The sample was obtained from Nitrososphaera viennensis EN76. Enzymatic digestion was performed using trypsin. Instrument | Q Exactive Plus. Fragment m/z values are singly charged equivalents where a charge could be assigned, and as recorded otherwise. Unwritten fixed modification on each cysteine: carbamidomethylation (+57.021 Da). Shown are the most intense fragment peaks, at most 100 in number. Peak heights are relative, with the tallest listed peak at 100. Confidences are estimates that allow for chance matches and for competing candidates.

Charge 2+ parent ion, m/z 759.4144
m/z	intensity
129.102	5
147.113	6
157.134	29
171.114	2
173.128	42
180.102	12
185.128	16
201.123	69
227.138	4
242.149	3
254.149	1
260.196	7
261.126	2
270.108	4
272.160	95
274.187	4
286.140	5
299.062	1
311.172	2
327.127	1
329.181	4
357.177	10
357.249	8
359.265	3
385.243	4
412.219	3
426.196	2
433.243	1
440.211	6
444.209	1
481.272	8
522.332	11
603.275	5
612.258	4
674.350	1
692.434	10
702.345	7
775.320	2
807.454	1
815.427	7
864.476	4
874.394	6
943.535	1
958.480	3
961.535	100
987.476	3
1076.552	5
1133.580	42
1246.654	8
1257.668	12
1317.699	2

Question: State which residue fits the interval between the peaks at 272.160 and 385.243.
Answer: Observed 113.083, residue mass 113.084, matched to leucine or isoleucine (L/I).

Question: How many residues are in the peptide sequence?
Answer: Residue count: 15.

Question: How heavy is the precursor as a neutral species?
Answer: The calculation (m/z − 1.00728) × 2 returns 1516.814 Da.

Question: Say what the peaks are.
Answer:
961.54 → y9
272.16 → b3
201.12 → b2
173.13 → a2
1133.58 → y11
157.13 → internal LA-CO
185.13 → internal LA
522.33 → y4
692.43 → y6
357.18 → internal AIGD
1246.65 → y12
481.27 → y9 2+
357.25 → a4
260.20 → y2
440.21 → internal PGDGI
147.11 → y1
1076.55 → y10
286.14 → internal IGD
129.10 → y1-H2O
603.28 → internal PGDGIY
385.24 → b4
864.48 → y8
270.11 → internal GDP
242.15 → internal AIG
359.27 → y3
1317.70 → y13
171.11 → internal IG
254.15 → b3-H2O
327.13 → internal GDPG
807.45 → y7
943.54 → y9-H2O
433.24 → internal GIYV

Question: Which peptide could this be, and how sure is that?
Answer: SLAIGDPGDGIYVLK
Estimated confidence: 0.99
Other contenders: nothing close

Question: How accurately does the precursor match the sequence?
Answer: By calculation the m/z is 759.4141, which means an error of +0.4 ppm.

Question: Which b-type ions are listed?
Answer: b2, b3 and b4.

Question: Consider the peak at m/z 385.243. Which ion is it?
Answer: At m/z 385.243: b4, corresponding to the first 4 residues (SLAI), charge 1+.